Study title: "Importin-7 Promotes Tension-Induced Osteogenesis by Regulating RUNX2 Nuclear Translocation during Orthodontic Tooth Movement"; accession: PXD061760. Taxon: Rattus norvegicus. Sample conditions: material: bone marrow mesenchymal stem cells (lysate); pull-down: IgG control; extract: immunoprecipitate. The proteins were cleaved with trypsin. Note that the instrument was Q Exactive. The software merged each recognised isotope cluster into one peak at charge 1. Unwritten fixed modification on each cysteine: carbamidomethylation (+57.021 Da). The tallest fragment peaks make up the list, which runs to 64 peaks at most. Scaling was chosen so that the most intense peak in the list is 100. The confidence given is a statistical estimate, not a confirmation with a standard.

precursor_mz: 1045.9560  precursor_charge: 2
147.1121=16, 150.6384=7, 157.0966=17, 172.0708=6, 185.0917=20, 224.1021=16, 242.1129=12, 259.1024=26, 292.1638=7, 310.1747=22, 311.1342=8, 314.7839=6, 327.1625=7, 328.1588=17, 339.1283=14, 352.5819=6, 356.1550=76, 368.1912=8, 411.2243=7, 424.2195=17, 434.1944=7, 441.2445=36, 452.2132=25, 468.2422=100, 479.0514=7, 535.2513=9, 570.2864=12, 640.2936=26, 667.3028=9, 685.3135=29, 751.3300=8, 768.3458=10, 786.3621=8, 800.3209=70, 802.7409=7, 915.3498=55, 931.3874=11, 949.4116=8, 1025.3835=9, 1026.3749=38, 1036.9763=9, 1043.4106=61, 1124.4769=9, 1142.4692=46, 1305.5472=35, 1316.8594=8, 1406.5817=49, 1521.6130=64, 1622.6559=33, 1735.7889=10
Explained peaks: 468.2422 y4 | 356.1550 b4 | 800.3209 y7 | 1521.6130 y13 | 1043.4106 y9 | 915.3498 y8 | 1406.5817 y12 | 1142.4692 y10 | 1026.3749 y9-17 | 1305.5472 y11 | 1622.6559 y14 | 685.3135 b7 | 259.1024 int(SGN) | 640.2936 y6 | 452.2132 b5-17 | 310.1747 y2 | 185.0917 b2 | 328.1588 a4 | 157.0966 a2 | 224.1021 b3-18 | 147.1121 y1 | 339.1283 b4-17 | 242.1129 b3 | 570.2864 b6 | 768.3458 b8-18 | 1025.3835 y9-18 | 667.3028 b7-18 | 1124.4769 y10-18 | 786.3621 b8 | 949.4116 b9 | 292.1638 y2-18 | 411.2243 y3 | 172.0708 int(GN)
Possible sequences:
1. PSGNLTDTYVQDCGDGTYK	99%
Formula: C87H131N23O35S
Mass error: +3.6 ppm
Intensity explained: 85%
Cleavages seen: 16 of 18
Source protein: Filamin A (Flna, A0A8I5ZV49)
Taxon: Rattus norvegicus
Order not fixed by the main ion series: P1-S2, G14-D15